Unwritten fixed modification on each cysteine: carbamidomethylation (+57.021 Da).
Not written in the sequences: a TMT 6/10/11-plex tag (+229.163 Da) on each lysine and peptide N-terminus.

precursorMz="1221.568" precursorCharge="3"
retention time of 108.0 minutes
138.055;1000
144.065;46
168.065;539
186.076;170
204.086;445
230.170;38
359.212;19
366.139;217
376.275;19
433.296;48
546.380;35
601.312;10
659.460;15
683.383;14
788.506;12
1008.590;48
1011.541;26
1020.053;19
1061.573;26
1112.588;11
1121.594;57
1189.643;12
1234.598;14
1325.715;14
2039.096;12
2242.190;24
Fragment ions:
y1	376.275
y2	433.296
y3	546.380
y4	659.460
y5	788.506
y7	1008.590
y10	1325.715
b1	359.212
b4	601.312
oxonium HexNAc fragment	138.055
oxonium HexNAc fragment	144.065
oxonium HexNAc-2H2O	168.065
oxonium HexNAc-H2O	186.076
oxonium HexNAc	204.086
oxonium HexHexNAc	366.139
Y0²⁺	1020.053
Y1²⁺	1121.594
Y0	2039.096
Y1	2242.190
intact tag	230.170
Matches:
1. EAGN[+1622.5816]ITTDGYEILGK selected as M+1 [90%]
PTMs: an N-glycan of composition HexNAc4Hex5 on N4 | Molecular formula: C146[13C]8H251N23[15N]2O75 | Intensity explained: 96% | Bonds covered: 9 of 14 | Protein: Collagen alpha-1(XII) chain (Col12a1, Q60847) | Taxon: Mus musculus

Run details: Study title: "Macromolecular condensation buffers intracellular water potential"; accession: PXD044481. The sample is from Mus musculus. Experimental condition: material: primary lung fibroblasts; tmt channels: control, hypoosmotic, hyperosmotic, low temperature, high temperature (duplicates) mixed in one run. Proteins were proteolysed with trypsin. The spectra come from Q Exactive, and fragmentation was by HCD.